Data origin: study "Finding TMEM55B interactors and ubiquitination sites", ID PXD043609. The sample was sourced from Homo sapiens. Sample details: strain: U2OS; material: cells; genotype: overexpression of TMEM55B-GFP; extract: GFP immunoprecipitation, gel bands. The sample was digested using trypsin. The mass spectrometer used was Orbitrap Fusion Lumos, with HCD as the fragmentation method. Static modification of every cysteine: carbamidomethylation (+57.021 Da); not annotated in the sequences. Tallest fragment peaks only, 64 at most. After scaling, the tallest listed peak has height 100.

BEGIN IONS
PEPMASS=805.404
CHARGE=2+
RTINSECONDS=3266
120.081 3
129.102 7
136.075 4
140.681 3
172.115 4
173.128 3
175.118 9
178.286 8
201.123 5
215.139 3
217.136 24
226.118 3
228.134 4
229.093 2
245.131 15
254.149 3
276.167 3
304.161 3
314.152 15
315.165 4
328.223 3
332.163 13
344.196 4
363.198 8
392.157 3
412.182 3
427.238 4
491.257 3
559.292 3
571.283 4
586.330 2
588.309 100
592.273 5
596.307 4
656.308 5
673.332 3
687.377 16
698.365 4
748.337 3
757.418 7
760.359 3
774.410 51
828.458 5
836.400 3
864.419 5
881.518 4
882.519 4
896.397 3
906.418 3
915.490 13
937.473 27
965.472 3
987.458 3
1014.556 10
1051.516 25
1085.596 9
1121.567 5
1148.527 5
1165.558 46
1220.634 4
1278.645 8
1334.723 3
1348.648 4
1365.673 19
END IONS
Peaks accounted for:
y1 175.118
y2 276.167
y3 363.198
y4 491.257
y5 588.309
y6 687.377
y7 774.410
y8 937.473
y9 1051.516
y10 1165.558
y11 1278.645
y12 1365.673
b2 245.131
b3 332.163
b5 559.292
b6 673.332
b7 836.400
y5-NH3 571.283
y10-NH3 1148.527
y12-NH3 1348.648
b3-H2O 314.152
b4-H2O 427.238
b6-NH3 656.308
a2 217.136
int LS-CO 173.128
int LS 201.123
int PQ 226.118
int LN 228.134
int NN 229.093
int SLN 315.165
int NNY 392.157
Y immonium 136.075
Ranked matches:
  MLSLNNYSVPQSTR - 0.99
Modified residues: none; Monoisotopic mass: 1608.7930 Da; Cleavages seen: 12 of 13; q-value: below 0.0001; Taxon: Homo sapiens